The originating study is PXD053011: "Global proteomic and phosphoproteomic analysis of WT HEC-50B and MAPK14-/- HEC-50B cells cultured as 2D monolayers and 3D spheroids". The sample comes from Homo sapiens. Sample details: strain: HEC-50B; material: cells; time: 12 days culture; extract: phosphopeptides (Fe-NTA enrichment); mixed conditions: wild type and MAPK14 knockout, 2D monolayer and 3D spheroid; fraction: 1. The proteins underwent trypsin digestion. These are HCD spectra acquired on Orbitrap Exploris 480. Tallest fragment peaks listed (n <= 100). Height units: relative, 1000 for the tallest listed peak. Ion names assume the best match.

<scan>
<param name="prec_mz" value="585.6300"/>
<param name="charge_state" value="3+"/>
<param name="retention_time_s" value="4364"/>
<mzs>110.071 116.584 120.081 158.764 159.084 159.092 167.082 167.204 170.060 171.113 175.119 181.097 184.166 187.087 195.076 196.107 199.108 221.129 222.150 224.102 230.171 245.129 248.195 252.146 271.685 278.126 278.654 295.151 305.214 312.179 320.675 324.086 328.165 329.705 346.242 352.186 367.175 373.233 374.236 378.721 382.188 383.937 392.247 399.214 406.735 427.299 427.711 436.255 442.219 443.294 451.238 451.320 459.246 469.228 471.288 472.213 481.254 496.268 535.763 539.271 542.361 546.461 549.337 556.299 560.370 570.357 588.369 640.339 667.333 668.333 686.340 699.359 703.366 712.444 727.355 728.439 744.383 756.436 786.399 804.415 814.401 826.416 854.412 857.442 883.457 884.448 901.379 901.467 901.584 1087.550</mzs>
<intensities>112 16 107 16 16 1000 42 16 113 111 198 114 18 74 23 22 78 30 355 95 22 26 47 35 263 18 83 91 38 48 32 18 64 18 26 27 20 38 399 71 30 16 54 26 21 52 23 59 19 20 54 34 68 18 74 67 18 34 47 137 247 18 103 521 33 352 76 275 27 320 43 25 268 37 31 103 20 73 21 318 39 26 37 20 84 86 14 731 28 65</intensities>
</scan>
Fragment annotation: immonium W 159.092 | y7+ 901.467 | y4+ 556.299 | b3-H3PO4+ 570.357 | b3+ 668.333 | y6+ 804.415 | a3+ 640.339 | y5+ 703.366 | y1+ 175.119 | y4-NH3+ 539.271 | internal PT-H2O 181.097 | immonium H 110.071 | internal PT-CO 171.113 | immonium F 120.081 | y2-NH3+ 295.151 | y7-NH3+ 884.448 | y7-H2O+ 883.457 | y4++ 278.654 | internal PT 199.108 | b2-H3PO4+ 471.288 | b4-H3PO4+ 756.436 | y3+ 459.246 | b1+ 472.213 | y8+ 1087.550 | y7++ 451.238 | y2+ 312.179 | y8-NH3++ 535.763 | y5-NH3+ 686.340 | intact tag 305.214 | b4+ 854.412 | internal PTFPFH 727.355 | internal PFH 382.188 | y5++ 352.186 | internal FP 245.129 | a4+ 826.416 | y6-H2O+ 786.399 | y3-NH3+ 442.219
Peptide: [TMTpro]-S[Phospho]PVWPTFPFHR (prob. 99%)
Modifications: a TMTpro tag on the N-terminus and phosphorylation on S1; Calculated monoisotopic mass: 1753.8666 Da; Error: +0.9 ppm; Share of listed intensity explained: 65%; Cleavages seen: 9 of 10; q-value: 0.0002; Protein's organism: Homo sapiens; Measured neutral mass: 1753.868 Da